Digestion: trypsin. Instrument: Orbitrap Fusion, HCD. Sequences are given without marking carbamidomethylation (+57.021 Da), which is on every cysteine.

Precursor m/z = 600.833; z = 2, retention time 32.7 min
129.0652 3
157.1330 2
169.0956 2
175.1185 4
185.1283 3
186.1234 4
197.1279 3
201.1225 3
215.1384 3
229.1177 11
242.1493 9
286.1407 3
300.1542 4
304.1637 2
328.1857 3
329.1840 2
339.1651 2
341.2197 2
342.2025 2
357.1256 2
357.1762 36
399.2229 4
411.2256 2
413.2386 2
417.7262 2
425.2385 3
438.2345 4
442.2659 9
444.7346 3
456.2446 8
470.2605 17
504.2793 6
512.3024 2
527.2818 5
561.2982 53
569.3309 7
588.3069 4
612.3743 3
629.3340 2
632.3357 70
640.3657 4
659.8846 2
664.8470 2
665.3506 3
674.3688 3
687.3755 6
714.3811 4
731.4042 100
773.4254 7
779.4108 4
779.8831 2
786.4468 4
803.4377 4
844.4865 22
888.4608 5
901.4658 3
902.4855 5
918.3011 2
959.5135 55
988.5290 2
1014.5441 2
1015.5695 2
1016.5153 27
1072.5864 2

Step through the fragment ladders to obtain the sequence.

The precursor at m/z 600.833 with charge 2+ has a neutral mass of 1199.651 Da.

Start at 19.018 (water plus a proton) and follow the y series from the C-terminus:
y1 175.1185: +156.1007 = R
y2 304.1637: +129.0452 = E
y4 504.2793: +200.1156 = a gap that may be L/I + S, or T + V (this step gives no order)
y5 561.2982: +57.0189 = G
y6 632.3357: +71.0375 = A
y7 731.4042: +99.0685 = V
y8 844.4865: +113.0823 = L/I
y9 959.5135: +115.0270 = D
Delta mass, final y ion to intact peptide (MH+): 241.15 = a gap that may be L/I + Q (this step gives no order)

b-ion ladder, read starting at the N-terminus, from a single proton (1.007):
b? 129.0652: +128.0579 = a gap that may be Q, or A + G (this step gives no order)
b? 242.1493: +113.0841 = L/I
b? 357.1762: +115.0269 = D
b? 470.2605: +113.0843 = L/I
b? 569.3309: +99.0704 = V
b? 640.3657: +71.0348 = A

The steps fix {128.0579}LDLVAG{200.1156}ER, where a mass stands for residues that they leave open. L is written for L/I.

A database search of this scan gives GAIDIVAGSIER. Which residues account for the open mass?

The gap of 128.0579 is GA, calculated 128.059.
The gap of 200.1156 is SI, calculated 200.116.
The peptide's calculated mass is 1199.651 Da.

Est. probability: 0.99
Interpreted peaks: {"731.40": "y7", "632.34": "y6", "959.51": "y9", "561.30": "y5", "357.18": "b4", "844.49": "y8", "470.26": "b5", "229.12": "int(ID)", "442.27": "a5", "242.15": "b3", "569.33": "b6", "504.28": "y4", "300.15": "int(AID)", "640.37": "b7", "399.22": "int(DIVA)", "714.38": "y7-NH3", "175.12": "y1", "201.12": "int(SI)", "129.07": "b2", "328.19": "int(DIV)", "612.37": "a7", "342.20": "int(IDI)", "339.17": "b4-H2O", "341.22": "int(IVAG)", "304.16": "y2", "329.18": "a4"}
Another precursor seems to contribute: LALDVVVEQGR/2 at m/z 599.84, with b2 185.13, b4 413.24, y5 588.31, y6 687.38, y7 786.45